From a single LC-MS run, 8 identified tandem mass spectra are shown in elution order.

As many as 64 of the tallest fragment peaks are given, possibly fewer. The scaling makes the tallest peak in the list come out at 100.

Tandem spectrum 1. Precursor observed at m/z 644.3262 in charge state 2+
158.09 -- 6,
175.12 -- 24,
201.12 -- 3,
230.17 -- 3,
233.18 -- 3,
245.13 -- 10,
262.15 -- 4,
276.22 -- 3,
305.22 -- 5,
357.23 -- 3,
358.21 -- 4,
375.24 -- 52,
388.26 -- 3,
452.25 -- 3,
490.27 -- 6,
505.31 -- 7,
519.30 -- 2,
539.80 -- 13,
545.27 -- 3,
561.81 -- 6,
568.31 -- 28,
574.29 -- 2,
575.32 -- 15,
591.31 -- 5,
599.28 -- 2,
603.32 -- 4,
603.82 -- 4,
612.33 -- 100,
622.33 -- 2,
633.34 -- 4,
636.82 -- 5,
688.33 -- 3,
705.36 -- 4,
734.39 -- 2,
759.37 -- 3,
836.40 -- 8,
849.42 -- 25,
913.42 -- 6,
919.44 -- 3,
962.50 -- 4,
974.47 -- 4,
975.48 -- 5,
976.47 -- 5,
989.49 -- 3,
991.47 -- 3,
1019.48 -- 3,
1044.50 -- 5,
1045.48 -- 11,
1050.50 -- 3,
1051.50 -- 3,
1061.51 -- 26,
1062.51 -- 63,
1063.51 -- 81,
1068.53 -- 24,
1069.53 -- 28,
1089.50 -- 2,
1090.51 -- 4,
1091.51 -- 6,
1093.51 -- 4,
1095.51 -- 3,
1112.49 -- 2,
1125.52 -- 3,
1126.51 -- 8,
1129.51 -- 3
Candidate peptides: {"[TMTpro]-M[Oxidation]MNTDLSR": "99%"}
Elemental formula: C45[13C]7H91N13[15N]2O18S2
Mass error: +7.4 ppm
Cleavages seen: 7 of 7
Neutral mass: 1286.638 Da
Peak labels:
158.09 -- 6 (y1-NH3),
175.12 -- 24 (y1),
201.12 -- 3 (?),
230.17 -- 3 (?),
233.18 -- 3 (?),
245.13 -- 10 (y2-NH3),
262.15 -- 4 (y2),
276.22 -- 3 (?),
305.22 -- 5 (intact tag),
357.23 -- 3 (y3-H2O),
358.21 -- 4 (y3-NH3),
375.24 -- 52 (y3),
388.26 -- 3 (?),
452.25 -- 3 (b1),
490.27 -- 6 (y4),
505.31 -- 7 (?),
519.30 -- 2 (b2-CH4SO),
539.80 -- 13 (?),
545.27 -- 3 (?),
561.81 -- 6 (?),
568.31 -- 28 (?),
574.29 -- 2 (y5-NH3),
575.32 -- 15 (?),
591.31 -- 5 (y5),
599.28 -- 2 (?),
603.32 -- 4 (?),
603.82 -- 4 (?),
612.33 -- 100 (parent-CH4SO^2),
622.33 -- 2 (?),
633.34 -- 4 (b3-CH4SO),
636.82 -- 5 (?),
688.33 -- 3 (y6-NH3),
705.36 -- 4 (y6),
734.39 -- 2 (b4-CH4SO),
759.37 -- 3 (?),
836.40 -- 8 (y7),
849.42 -- 25 (b5-CH4SO),
913.42 -- 6 (b5),
919.44 -- 3 (?),
962.50 -- 4 (b6-CH4SO),
974.47 -- 4 (?),
975.48 -- 5 (?),
976.47 -- 5 (?),
989.49 -- 3 (?),
991.47 -- 3 (?),
1019.48 -- 3 (?),
1044.50 -- 5 (?),
1045.48 -- 11 (?),
1050.50 -- 3 (?),
1051.50 -- 3 (?),
1061.51 -- 26 (?),
1062.51 -- 63 (?),
1063.51 -- 81 (?),
1068.53 -- 24 (?),
1069.53 -- 28 (?),
1089.50 -- 2 (?),
1090.51 -- 4 (?),
1091.51 -- 6 (?),
1093.51 -- 4 (?),
1095.51 -- 3 (b7-H2O),
1112.49 -- 2 (?),
1125.52 -- 3 (?),
1126.51 -- 8 (?),
1129.51 -- 3 (?)

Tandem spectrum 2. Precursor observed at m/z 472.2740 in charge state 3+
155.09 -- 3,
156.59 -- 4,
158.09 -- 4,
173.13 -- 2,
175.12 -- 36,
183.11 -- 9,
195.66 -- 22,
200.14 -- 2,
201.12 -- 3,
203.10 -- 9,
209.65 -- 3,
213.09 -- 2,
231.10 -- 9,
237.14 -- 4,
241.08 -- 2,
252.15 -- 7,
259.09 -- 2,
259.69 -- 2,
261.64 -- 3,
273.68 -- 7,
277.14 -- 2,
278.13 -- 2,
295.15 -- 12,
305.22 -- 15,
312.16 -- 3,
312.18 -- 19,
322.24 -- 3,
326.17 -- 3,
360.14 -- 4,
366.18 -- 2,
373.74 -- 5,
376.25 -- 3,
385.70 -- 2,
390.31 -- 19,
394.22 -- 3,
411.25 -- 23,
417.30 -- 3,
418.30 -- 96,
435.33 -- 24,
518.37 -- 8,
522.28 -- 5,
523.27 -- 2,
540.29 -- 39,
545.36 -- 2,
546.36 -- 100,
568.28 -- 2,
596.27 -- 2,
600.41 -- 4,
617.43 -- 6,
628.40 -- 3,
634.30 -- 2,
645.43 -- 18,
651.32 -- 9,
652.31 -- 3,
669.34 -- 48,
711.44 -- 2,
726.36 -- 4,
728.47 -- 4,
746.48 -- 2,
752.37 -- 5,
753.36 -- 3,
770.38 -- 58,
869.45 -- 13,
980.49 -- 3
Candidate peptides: {"[TMTpro]-IQVTEEVHR": "99%"}
Elemental formula: C55[13C]7H104N16[15N]2O19
Mass error: +7.1 ppm
Cleavages seen: 8 of 8
Neutral mass: 1413.800 Da
Peak labels:
155.09 -- 3 (?),
156.59 -- 4 (y2^2),
158.09 -- 4 (y1-NH3),
173.13 -- 2 (int(VT-CO)),
175.12 -- 36 (y1),
183.11 -- 9 (int(VT-H2O)),
195.66 -- 22 (?),
200.14 -- 2 (?),
201.12 -- 3 (int(VT)),
203.10 -- 9 (int(TE-CO)),
209.65 -- 3 (?),
213.09 -- 2 (int(TE-H2O)),
231.10 -- 9 (int(TE)),
237.14 -- 4 (int(VH)),
241.08 -- 2 (int(EE-H2O)),
252.15 -- 7 (?),
259.09 -- 2 (int(EE)),
259.69 -- 2 (?),
261.64 -- 3 (y4-H2O^2),
273.68 -- 7 (?),
277.14 -- 2 (?),
278.13 -- 2 (?),
295.15 -- 12 (y2-NH3),
305.22 -- 15 (intact tag),
312.16 -- 3 (?),
312.18 -- 19 (y2),
322.24 -- 3 (?),
326.17 -- 3 (y5-H2O^2),
360.14 -- 4 (int(TEE)),
366.18 -- 2 (int(EVH)),
373.74 -- 5 (?),
376.25 -- 3 (?),
385.70 -- 2 (y6^2),
390.31 -- 19 (a1),
394.22 -- 3 (y3-NH3),
411.25 -- 23 (y3),
417.30 -- 3 (?),
418.30 -- 96 (b1),
435.33 -- 24 (?),
518.37 -- 8 (a2),
522.28 -- 5 (y4-H2O),
523.27 -- 2 (y4-NH3),
540.29 -- 39 (y4),
545.36 -- 2 (?),
546.36 -- 100 (b2),
568.28 -- 2 (?),
596.27 -- 2 (?),
600.41 -- 4 (?),
617.43 -- 6 (a3),
628.40 -- 3 (b3-NH3),
634.30 -- 2 (?),
645.43 -- 18 (b3),
651.32 -- 9 (y5-H2O),
652.31 -- 3 (y5-NH3),
669.34 -- 48 (y5),
711.44 -- 2 (?),
726.36 -- 4 (?),
728.47 -- 4 (b4-H2O),
746.48 -- 2 (b4),
752.37 -- 5 (y6-H2O),
753.36 -- 3 (y6-NH3),
770.38 -- 58 (y6),
869.45 -- 13 (y7),
980.49 -- 3 (y8-NH3)

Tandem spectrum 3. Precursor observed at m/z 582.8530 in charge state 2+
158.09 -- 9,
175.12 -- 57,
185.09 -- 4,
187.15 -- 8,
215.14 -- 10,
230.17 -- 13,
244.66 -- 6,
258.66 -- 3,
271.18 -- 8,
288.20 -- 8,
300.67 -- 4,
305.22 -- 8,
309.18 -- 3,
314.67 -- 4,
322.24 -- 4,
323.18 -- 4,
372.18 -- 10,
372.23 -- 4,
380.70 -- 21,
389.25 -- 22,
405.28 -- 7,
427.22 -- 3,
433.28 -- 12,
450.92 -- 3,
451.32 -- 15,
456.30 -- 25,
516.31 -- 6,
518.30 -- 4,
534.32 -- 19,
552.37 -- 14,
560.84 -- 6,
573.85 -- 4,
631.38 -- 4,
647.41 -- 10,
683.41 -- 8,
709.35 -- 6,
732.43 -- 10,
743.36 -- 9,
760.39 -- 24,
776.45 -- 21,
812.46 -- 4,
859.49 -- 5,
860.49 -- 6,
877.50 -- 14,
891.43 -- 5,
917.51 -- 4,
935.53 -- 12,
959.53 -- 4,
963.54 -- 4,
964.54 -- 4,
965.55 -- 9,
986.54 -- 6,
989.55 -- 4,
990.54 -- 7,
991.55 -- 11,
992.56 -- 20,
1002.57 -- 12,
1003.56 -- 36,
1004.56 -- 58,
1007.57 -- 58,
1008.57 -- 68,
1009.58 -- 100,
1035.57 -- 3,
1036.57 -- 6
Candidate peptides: {"[TMTpro]-QTLETIR": "99%"}
Elemental formula: C44[13C]7H90N12[15N]2O16
Mass error: +6.8 ppm
Cleavages seen: 6 of 6
Neutral mass: 1163.691 Da
Peak labels:
158.09 -- 9 (y1-NH3),
175.12 -- 57 (y1),
185.09 -- 4 (?),
187.15 -- 8 (?),
215.14 -- 10 (?),
230.17 -- 13 (?),
244.66 -- 6 (?),
258.66 -- 3 (?),
271.18 -- 8 (y2-NH3),
288.20 -- 8 (y2),
300.67 -- 4 (?),
305.22 -- 8 (intact tag),
309.18 -- 3 (?),
314.67 -- 4 (?),
322.24 -- 4 (?),
323.18 -- 4 (?),
372.18 -- 10 (?),
372.23 -- 4 (y3-NH3),
380.70 -- 21 (?),
389.25 -- 22 (y3),
405.28 -- 7 (a1),
427.22 -- 3 (?),
433.28 -- 12 (b1),
450.92 -- 3 (?),
451.32 -- 15 (?),
456.30 -- 25 (?),
516.31 -- 6 (b2-H2O),
518.30 -- 4 (y4),
534.32 -- 19 (b2),
552.37 -- 14 (?),
560.84 -- 6 (?),
573.85 -- 4 (parent-H2O^2),
631.38 -- 4 (y5),
647.41 -- 10 (b3),
683.41 -- 8 (?),
709.35 -- 6 (?),
732.43 -- 10 (y6),
743.36 -- 9 (?),
760.39 -- 24 (?),
776.45 -- 21 (b4),
812.46 -- 4 (?),
859.49 -- 5 (b5-H2O),
860.49 -- 6 (?),
877.50 -- 14 (b5),
891.43 -- 5 (?),
917.51 -- 4 (?),
935.53 -- 12 (?),
959.53 -- 4 (?),
963.54 -- 4 (?),
964.54 -- 4 (?),
965.55 -- 9 (?),
986.54 -- 6 (?),
989.55 -- 4 (?),
990.54 -- 7 (?),
991.55 -- 11 (?),
992.56 -- 20 (?),
1002.57 -- 12 (?),
1003.56 -- 36 (?),
1004.56 -- 58 (?),
1007.57 -- 58 (?),
1008.57 -- 68 (?),
1009.58 -- 100 (?),
1035.57 -- 3 (?),
1036.57 -- 6 (?)

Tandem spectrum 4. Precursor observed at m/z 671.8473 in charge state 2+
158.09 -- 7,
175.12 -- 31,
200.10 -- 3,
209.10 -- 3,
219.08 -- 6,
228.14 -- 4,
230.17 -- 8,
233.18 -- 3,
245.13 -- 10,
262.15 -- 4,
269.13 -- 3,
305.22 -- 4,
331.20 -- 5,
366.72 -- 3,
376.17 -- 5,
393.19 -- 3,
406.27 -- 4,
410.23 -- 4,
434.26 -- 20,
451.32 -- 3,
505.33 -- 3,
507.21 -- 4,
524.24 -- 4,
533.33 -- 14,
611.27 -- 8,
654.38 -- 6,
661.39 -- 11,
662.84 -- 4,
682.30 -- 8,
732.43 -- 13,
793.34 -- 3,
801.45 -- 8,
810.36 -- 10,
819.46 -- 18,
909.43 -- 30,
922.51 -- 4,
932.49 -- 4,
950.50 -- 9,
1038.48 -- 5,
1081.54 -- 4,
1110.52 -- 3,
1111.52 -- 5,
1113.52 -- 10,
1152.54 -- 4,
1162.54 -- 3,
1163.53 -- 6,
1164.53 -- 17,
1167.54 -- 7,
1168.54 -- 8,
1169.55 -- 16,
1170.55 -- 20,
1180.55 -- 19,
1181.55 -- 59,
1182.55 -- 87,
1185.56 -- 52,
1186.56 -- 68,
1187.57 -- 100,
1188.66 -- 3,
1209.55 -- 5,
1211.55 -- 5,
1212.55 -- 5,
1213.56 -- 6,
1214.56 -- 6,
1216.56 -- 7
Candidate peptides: {"[TMTpro]-EVQASMMSR": "99%"}
Elemental formula: C48[13C]7H96N14[15N]2O18S2
Mass error: +7.1 ppm
Cleavages seen: 8 of 8
Neutral mass: 1341.680 Da
Peak labels:
158.09 -- 7 (y1-NH3),
175.12 -- 31 (y1),
200.10 -- 3 (?),
209.10 -- 3 (?),
219.08 -- 6 (?),
228.14 -- 4 (?),
230.17 -- 8 (?),
233.18 -- 3 (?),
245.13 -- 10 (y2-NH3),
262.15 -- 4 (y2),
269.13 -- 3 (?),
305.22 -- 4 (intact tag),
331.20 -- 5 (?),
366.72 -- 3 (?),
376.17 -- 5 (y3-NH3),
393.19 -- 3 (y3),
406.27 -- 4 (a1),
410.23 -- 4 (?),
434.26 -- 20 (b1),
451.32 -- 3 (?),
505.33 -- 3 (a2),
507.21 -- 4 (y4-NH3),
524.24 -- 4 (y4),
533.33 -- 14 (b2),
611.27 -- 8 (y5),
654.38 -- 6 (?),
661.39 -- 11 (b3),
662.84 -- 4 (parent-H2O^2),
682.30 -- 8 (y6),
732.43 -- 13 (b4),
793.34 -- 3 (y7-NH3),
801.45 -- 8 (b5-H2O),
810.36 -- 10 (y7),
819.46 -- 18 (b5),
909.43 -- 30 (y8),
922.51 -- 4 (a6),
932.49 -- 4 (b6-H2O),
950.50 -- 9 (b6),
1038.48 -- 5 (?),
1081.54 -- 4 (b7),
1110.52 -- 3 (?),
1111.52 -- 5 (?),
1113.52 -- 10 (?),
1152.54 -- 4 (?),
1162.54 -- 3 (?),
1163.53 -- 6 (?),
1164.53 -- 17 (?),
1167.54 -- 7 (?),
1168.54 -- 8 (?),
1169.55 -- 16 (?),
1170.55 -- 20 (?),
1180.55 -- 19 (?),
1181.55 -- 59 (?),
1182.55 -- 87 (?),
1185.56 -- 52 (?),
1186.56 -- 68 (?),
1187.57 -- 100 (?),
1188.66 -- 3 (?),
1209.55 -- 5 (?),
1211.55 -- 5 (?),
1212.55 -- 5 (?),
1213.56 -- 6 (?),
1214.56 -- 6 (?),
1216.56 -- 7 (?)

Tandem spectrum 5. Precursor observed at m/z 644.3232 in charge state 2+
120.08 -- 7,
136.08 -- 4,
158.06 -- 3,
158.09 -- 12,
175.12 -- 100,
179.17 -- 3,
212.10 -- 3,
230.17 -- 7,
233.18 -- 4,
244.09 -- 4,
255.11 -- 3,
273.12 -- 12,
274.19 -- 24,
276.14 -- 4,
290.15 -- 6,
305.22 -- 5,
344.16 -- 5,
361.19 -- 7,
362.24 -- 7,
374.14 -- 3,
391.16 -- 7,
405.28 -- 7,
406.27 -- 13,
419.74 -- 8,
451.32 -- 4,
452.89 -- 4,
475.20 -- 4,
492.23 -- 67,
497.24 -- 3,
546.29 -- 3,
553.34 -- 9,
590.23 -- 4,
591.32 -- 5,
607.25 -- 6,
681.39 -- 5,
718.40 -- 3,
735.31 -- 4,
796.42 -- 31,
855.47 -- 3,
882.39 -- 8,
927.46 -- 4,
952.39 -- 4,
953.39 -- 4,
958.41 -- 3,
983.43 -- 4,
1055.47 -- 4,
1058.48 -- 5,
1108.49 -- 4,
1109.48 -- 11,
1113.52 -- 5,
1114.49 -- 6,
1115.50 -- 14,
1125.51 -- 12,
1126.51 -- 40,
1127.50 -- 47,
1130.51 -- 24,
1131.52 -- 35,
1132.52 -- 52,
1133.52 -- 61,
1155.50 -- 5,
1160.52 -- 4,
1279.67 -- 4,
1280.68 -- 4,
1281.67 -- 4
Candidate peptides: {"[TMTpro]-TFQDMADR": "99%"}
Elemental formula: C48[13C]7H87N13[15N]2O18S
Mass error: +5.3 ppm
Cleavages seen: 7 of 7
Neutral mass: 1286.632 Da
Peak labels:
120.08 -- 7 (Imm-F),
136.08 -- 4 (?),
158.06 -- 3 (?),
158.09 -- 12 (y1-NH3),
175.12 -- 100 (y1),
179.17 -- 3 (?),
212.10 -- 3 (?),
230.17 -- 7 (?),
233.18 -- 4 (?),
244.09 -- 4 (?),
255.11 -- 3 (?),
273.12 -- 12 (y2-NH3),
274.19 -- 24 (?),
276.14 -- 4 (?),
290.15 -- 6 (y2),
305.22 -- 5 (intact tag),
344.16 -- 5 (y3-NH3),
361.19 -- 7 (y3),
362.24 -- 7 (?),
374.14 -- 3 (?),
391.16 -- 7 (int(FQD)),
405.28 -- 7 (?),
406.27 -- 13 (b1),
419.74 -- 8 (?),
451.32 -- 4 (?),
452.89 -- 4 (?),
475.20 -- 4 (y4-NH3),
492.23 -- 67 (y4),
497.24 -- 3 (?),
546.29 -- 3 (?),
553.34 -- 9 (b2),
590.23 -- 4 (y5-NH3),
591.32 -- 5 (?),
607.25 -- 6 (y5),
681.39 -- 5 (b3),
718.40 -- 3 (?),
735.31 -- 4 (y6),
796.42 -- 31 (b4),
855.47 -- 3 (?),
882.39 -- 8 (y7),
927.46 -- 4 (b5),
952.39 -- 4 (?),
953.39 -- 4 (?),
958.41 -- 3 (?),
983.43 -- 4 (?),
1055.47 -- 4 (?),
1058.48 -- 5 (?),
1108.49 -- 4 (?),
1109.48 -- 11 (?),
1113.52 -- 5 (b7),
1114.49 -- 6 (?),
1115.50 -- 14 (?),
1125.51 -- 12 (?),
1126.51 -- 40 (?),
1127.50 -- 47 (?),
1130.51 -- 24 (?),
1131.52 -- 35 (?),
1132.52 -- 52 (?),
1133.52 -- 61 (?),
1155.50 -- 5 (?),
1160.52 -- 4 (?),
1279.67 -- 4 (?),
1280.68 -- 4 (?),
1281.67 -- 4 (?)

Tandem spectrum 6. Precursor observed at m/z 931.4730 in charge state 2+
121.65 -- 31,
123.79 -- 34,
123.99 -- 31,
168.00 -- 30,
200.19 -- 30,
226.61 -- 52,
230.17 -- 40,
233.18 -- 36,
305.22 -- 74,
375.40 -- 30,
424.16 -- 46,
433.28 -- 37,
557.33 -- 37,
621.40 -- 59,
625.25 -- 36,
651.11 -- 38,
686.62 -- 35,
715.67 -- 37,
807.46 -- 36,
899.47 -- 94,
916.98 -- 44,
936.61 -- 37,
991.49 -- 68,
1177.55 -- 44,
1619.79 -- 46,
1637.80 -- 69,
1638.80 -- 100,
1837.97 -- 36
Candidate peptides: {"[TMTpro]-QNWEEADSM[Oxidation]K[TMTpro]": "90%"}
Elemental formula: C67[13C]14H126N16[15N]4O27S
Mass error: +7.6 ppm
Cleavages seen: 3 of 9
Neutral mass: 1860.931 Da
Peak labels:
121.65 -- 31 (?),
123.79 -- 34 (?),
123.99 -- 31 (?),
168.00 -- 30 (?),
200.19 -- 30 (?),
226.61 -- 52 (?),
230.17 -- 40 (?),
233.18 -- 36 (?),
305.22 -- 74 (intact tag),
375.40 -- 30 (?),
424.16 -- 46 (?),
433.28 -- 37 (b1),
557.33 -- 37 (?),
621.40 -- 59 (?),
625.25 -- 36 (?),
651.11 -- 38 (?),
686.62 -- 35 (?),
715.67 -- 37 (?),
807.46 -- 36 (?),
899.47 -- 94 (?),
916.98 -- 44 (?),
936.61 -- 37 (?),
991.49 -- 68 (b5),
1177.55 -- 44 (b7),
1619.79 -- 46 (?),
1637.80 -- 69 (?),
1638.80 -- 100 (?),
1837.97 -- 36 (?)

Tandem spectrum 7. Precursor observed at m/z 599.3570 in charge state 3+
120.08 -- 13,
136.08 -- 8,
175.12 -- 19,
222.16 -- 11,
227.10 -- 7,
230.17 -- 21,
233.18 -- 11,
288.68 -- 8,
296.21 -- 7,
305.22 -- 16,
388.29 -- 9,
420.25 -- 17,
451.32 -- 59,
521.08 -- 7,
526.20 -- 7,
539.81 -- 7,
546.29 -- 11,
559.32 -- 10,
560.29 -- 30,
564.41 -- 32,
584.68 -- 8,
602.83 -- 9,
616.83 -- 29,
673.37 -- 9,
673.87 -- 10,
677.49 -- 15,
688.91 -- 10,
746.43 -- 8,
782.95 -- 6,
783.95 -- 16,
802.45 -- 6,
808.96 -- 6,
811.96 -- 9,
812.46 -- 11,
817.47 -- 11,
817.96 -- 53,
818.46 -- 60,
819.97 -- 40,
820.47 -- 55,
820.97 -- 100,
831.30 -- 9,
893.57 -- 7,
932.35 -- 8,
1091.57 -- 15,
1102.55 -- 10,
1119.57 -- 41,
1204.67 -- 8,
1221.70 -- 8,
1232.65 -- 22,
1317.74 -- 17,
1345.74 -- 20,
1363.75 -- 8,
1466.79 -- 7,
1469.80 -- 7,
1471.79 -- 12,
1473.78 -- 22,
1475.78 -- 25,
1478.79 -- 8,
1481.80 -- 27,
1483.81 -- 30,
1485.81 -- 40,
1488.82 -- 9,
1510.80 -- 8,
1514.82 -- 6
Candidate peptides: {"[TMTpro]-DRPETSEILK[TMTpro]": "99%"}
Elemental formula: C66[13C]14H136N16[15N]4O25
Mass error: +8.6 ppm
Cleavages seen: 7 of 9
Neutral mass: 1795.049 Da
Peak labels:
120.08 -- 13 (?),
136.08 -- 8 (?),
175.12 -- 19 (?),
222.16 -- 11 (?),
227.10 -- 7 (?),
230.17 -- 21 (?),
233.18 -- 11 (?),
288.68 -- 8 (b2^2),
296.21 -- 7 (?),
305.22 -- 16 (intact tag),
388.29 -- 9 (?),
420.25 -- 17 (b1),
451.32 -- 59 (y1),
521.08 -- 7 (?),
526.20 -- 7 (?),
539.81 -- 7 (?),
546.29 -- 11 (?),
559.32 -- 10 (b2-NH3),
560.29 -- 30 (b7^2),
564.41 -- 32 (y2),
584.68 -- 8 (?),
602.83 -- 9 (?),
616.83 -- 29 (b8^2),
673.37 -- 9 (b9^2),
673.87 -- 10 (b9^2 isotope),
677.49 -- 15 (y3),
688.91 -- 10 (y9^2),
746.43 -- 8 (?),
782.95 -- 6 (?),
783.95 -- 16 (?),
802.45 -- 6 (b4),
808.96 -- 6 (?),
811.96 -- 9 (?),
812.46 -- 11 (?),
817.47 -- 11 (?),
817.96 -- 53 (?),
818.46 -- 60 (?),
819.97 -- 40 (?),
820.47 -- 55 (?),
820.97 -- 100 (?),
831.30 -- 9 (?),
893.57 -- 7 (y5),
932.35 -- 8 (?),
1091.57 -- 15 (a7),
1102.55 -- 10 (b7-NH3),
1119.57 -- 41 (b7),
1204.67 -- 8 (?),
1221.70 -- 8 (?),
1232.65 -- 22 (b8),
1317.74 -- 17 (a9),
1345.74 -- 20 (b9),
1363.75 -- 8 (?),
1466.79 -- 7 (?),
1469.80 -- 7 (?),
1471.79 -- 12 (?),
1473.78 -- 22 (?),
1475.78 -- 25 (?),
1478.79 -- 8 (?),
1481.80 -- 27 (?),
1483.81 -- 30 (?),
1485.81 -- 40 (?),
1488.82 -- 9 (?),
1510.80 -- 8 (?),
1514.82 -- 6 (?)

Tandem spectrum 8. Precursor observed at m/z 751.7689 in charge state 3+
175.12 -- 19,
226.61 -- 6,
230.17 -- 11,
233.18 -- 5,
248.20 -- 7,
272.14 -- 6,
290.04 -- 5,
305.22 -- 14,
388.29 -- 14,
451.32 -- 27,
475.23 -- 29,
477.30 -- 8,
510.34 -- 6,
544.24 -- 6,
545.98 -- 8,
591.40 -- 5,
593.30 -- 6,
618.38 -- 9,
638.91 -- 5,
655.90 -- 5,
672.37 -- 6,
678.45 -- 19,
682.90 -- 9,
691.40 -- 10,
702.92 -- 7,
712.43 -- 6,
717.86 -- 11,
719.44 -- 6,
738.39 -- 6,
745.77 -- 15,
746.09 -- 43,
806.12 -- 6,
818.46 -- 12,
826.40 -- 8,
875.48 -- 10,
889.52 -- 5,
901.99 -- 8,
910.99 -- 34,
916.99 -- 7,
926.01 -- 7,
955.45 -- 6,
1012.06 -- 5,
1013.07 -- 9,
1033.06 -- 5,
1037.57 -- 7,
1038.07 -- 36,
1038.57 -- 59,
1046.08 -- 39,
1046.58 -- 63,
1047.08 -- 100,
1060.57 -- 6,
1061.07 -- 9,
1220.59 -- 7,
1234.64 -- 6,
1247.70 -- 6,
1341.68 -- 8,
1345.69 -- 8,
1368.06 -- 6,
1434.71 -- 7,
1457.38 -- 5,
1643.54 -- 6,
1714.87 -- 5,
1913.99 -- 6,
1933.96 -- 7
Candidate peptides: {"[TMTpro]-VVDRDSEEAEVIRK[TMTpro]": "90%"}
Elemental formula: C84[13C]14H167N23[15N]4O32
Mass error: +10.1 ppm
Cleavages seen: 5 of 13
Neutral mass: 2252.285 Da
Peak labels:
175.12 -- 19 (?),
226.61 -- 6 (?),
230.17 -- 11 (?),
233.18 -- 5 (?),
248.20 -- 7 (?),
272.14 -- 6 (?),
290.04 -- 5 (?),
305.22 -- 14 (intact tag),
388.29 -- 14 (?),
451.32 -- 27 (y1),
475.23 -- 29 (?),
477.30 -- 8 (?),
510.34 -- 6 (y6^2),
544.24 -- 6 (?),
545.98 -- 8 (y11^3),
591.40 -- 5 (?),
593.30 -- 6 (?),
618.38 -- 9 (b3),
638.91 -- 5 (?),
655.90 -- 5 (?),
672.37 -- 6 (?),
678.45 -- 19 (?),
682.90 -- 9 (y9^2),
691.40 -- 10 (?),
702.92 -- 7 (?),
712.43 -- 6 (?),
717.86 -- 11 (b10^2),
719.44 -- 6 (?),
738.39 -- 6 (?),
745.77 -- 15 (parent-H2O^3),
746.09 -- 43 (parent-NH3^3),
806.12 -- 6 (?),
818.46 -- 12 (y11^2),
826.40 -- 8 (?),
875.48 -- 10 (?),
889.52 -- 5 (b5),
901.99 -- 8 (b13^2),
910.99 -- 34 (?),
916.99 -- 7 (y13-NH3^2),
926.01 -- 7 (?),
955.45 -- 6 (?),
1012.06 -- 5 (?),
1013.07 -- 9 (?),
1033.06 -- 5 (?),
1037.57 -- 7 (?),
1038.07 -- 36 (?),
1038.57 -- 59 (?),
1046.08 -- 39 (?),
1046.58 -- 63 (?),
1047.08 -- 100 (?),
1060.57 -- 6 (?),
1061.07 -- 9 (?),
1220.59 -- 7 (?),
1234.64 -- 6 (b8),
1247.70 -- 6 (?),
1341.68 -- 8 (?),
1345.69 -- 8 (?),
1368.06 -- 6 (?),
1434.71 -- 7 (b10),
1457.38 -- 5 (?),
1643.54 -- 6 (?),
1714.87 -- 5 (?),
1913.99 -- 6 (?),
1933.96 -- 7 (?)

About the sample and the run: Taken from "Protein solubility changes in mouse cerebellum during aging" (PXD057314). Species: Mus musculus. Recorded for this sample: run type: fraction series; material: cerebellum; fraction: 54. The protein sample was treated with trypsin for digestion. MS2 spectra: HCD, acquired on Orbitrap Exploris 480.